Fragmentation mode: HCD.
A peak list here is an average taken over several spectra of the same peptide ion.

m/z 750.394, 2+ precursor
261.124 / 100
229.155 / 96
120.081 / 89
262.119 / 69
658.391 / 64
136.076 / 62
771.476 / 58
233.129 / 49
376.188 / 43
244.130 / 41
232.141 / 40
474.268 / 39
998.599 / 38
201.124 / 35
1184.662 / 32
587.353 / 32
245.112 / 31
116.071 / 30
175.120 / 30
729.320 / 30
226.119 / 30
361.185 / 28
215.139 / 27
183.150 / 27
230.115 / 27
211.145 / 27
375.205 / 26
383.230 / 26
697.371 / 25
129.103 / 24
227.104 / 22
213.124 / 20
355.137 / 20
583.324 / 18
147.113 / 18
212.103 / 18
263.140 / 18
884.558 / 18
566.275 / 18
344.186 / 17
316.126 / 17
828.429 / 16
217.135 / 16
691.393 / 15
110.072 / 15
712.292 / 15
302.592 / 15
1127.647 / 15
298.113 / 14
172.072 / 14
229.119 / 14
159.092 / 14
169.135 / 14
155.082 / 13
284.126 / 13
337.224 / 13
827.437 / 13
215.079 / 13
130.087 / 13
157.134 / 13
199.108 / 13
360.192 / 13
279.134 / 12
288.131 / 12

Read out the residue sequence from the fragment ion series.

Neutral mass 1498.773 Da (precursor m/z 750.394, 2+).

In the y series, reading runs from the C-terminus and begins at water plus a proton (19.018):
y1 175.120: +156.102 = R
y2 232.141: +57.021 = G
y3 361.185: +129.044 = E
y4 474.268: +113.083 = L/I
y5 587.353: +113.085 = L/I
y6 658.391: +71.038 = A
y7 771.476: +113.085 = L/I
y8 884.558: +113.082 = L/I
y9 998.599: +114.041 = N
y10 1127.647: +129.048 = E
y11 1184.662: +57.015 = G
Subtracting the last y ion from MH+: 315.12 = a gap, perhaps E + W

b ions in order from the N-terminus, measured from a proton (1.007):
b2 172.072: +171.065 = a gap, perhaps G + N
b ion 316.126: +144.054 = a gap, perhaps G + S
b ion 729.320: +413.194 = a gap that this step does not resolve

What the steps support is [171.065][144.054]GENLLALLEGR; they leave the rest open. Any L could be I.

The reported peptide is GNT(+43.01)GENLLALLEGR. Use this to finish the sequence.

GN accounts for the 171.065 gap (calc. 171.064).
T(+43.01) accounts for the 144.054 gap (calc. 144.053).
The whole peptide comes to 1498.774 Da, against 1498.773 measured.

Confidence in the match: 99%
Interpreted peaks: y6 (658.39) | y7 (771.48) | y2 (232.14) | y4 (474.27) | y9 (998.60) | y11 (1184.66) | y5 (587.35) | y1 (175.12) | b7 (729.32) | y3 (361.19) | b4-H2O (355.14) | y8 (884.56) | b3 (316.13) | b7-NH3 (712.29) | y10 (1127.65) | b3-H2O (298.11) | b2 (172.07) | a3 (288.13)